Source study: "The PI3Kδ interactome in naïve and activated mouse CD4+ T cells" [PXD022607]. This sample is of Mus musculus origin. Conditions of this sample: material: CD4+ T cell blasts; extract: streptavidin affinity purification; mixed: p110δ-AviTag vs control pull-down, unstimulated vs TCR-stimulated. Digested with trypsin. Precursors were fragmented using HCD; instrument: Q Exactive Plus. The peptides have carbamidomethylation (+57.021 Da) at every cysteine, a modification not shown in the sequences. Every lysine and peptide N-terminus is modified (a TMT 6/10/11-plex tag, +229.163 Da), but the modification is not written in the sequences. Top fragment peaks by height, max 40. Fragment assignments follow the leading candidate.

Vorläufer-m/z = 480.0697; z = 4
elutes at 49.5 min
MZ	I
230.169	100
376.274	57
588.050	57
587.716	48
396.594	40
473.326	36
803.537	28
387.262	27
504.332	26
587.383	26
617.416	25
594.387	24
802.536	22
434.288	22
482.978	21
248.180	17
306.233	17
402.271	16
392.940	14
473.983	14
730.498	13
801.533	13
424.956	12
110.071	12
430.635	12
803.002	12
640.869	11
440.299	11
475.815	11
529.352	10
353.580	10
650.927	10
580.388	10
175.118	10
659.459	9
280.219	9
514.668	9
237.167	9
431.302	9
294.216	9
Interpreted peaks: tag ion at 230.169; y(1) at 376.274; b(4)+++ at 396.594; y(2) at 504.332; y(3) at 617.416; b(4)++ at 594.387; b(5)+++ at 434.288; y(4) at 730.498; prec-NH3++++ at 475.815; b(3)+++ at 353.580; b(5)++ at 650.927; b(7)+++ at 514.668; b(1)++ at 294.216
Putative IDs:
1. KKNELLQK (confidence 0.99)
Chemical formula: C76[13C]16H161N17[15N]4O21; Calculated mass: 1916.2594 Da; Precursor mass error: -5.1 ppm; Matched intensity: 42%; Bonds covered: 6 of 7; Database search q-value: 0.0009; Source protein: Deoxynucleotidyltransferase terminal-interacting protein 2 (Dnttip2, Q8R2M2); Position in protein: 601-608; Measured neutral mass: 1916.250 Da; Order not shown by the fragments: K2-N3